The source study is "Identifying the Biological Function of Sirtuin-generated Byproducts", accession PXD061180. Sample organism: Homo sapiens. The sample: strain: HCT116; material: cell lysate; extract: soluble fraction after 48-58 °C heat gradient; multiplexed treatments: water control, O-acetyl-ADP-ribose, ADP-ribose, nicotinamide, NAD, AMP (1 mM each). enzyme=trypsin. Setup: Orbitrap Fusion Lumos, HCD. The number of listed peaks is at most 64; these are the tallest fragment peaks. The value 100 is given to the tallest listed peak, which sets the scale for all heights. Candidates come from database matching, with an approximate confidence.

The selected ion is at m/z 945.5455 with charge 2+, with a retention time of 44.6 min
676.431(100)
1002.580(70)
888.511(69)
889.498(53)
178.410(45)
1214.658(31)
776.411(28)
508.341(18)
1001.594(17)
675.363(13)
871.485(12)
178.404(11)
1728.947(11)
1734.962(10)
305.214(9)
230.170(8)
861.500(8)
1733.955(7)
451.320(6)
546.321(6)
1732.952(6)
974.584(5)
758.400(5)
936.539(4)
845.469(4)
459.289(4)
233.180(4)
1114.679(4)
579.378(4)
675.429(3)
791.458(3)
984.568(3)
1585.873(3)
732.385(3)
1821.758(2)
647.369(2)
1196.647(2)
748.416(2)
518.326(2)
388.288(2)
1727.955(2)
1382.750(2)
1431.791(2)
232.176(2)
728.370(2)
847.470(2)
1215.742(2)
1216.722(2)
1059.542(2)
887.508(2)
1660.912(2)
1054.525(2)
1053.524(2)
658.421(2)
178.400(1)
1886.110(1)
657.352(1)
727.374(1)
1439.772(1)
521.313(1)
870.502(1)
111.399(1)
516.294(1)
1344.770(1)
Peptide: (tmtpro)-PGSETIIPDPAGK(tmtpro)
Reliability: 99%
Elemental formula: C72[13C]14H142N16[15N]4O26
Theoretical neutral mass: 1889.0755 Da
Precursor mass error: +0.5 ppm
Explained intensity: 77%
Bonds covered: 11 of 12
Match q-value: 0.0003
Measured neutral mass: 1889.076 Da
Stretches of unproven order: P1-G2
Assignments:
* 676.431 = y4
* 1002.580 = b7
* 888.511 = y6
* 889.498 = b6
* 1214.658 = b9
* 776.411 = b5
* 508.341 = y2
* 1001.594 = y7
* 675.363 = b4
* 871.485 = b6-H2O
* 305.214 = whole tag
* 861.500 = a6
* 451.320 = y1
* 546.321 = b3
* 974.584 = a7
* 758.400 = b5-H2O
* 936.539 = parent-H2O^2+
* 459.289 = b2
* 1114.679 = y8
* 579.378 = y3
* 791.458 = y5
* 984.568 = b7-H2O
* 647.369 = a4
* 1196.647 = b9-H2O
* 748.416 = a5
* 518.326 = a3
* 1382.750 = b11
* 1431.791 = y11
* 658.421 = y4-H2O
* 657.352 = b4-H2O
* 1439.772 = b12
* 870.502 = y6-H2O
* 1344.770 = y10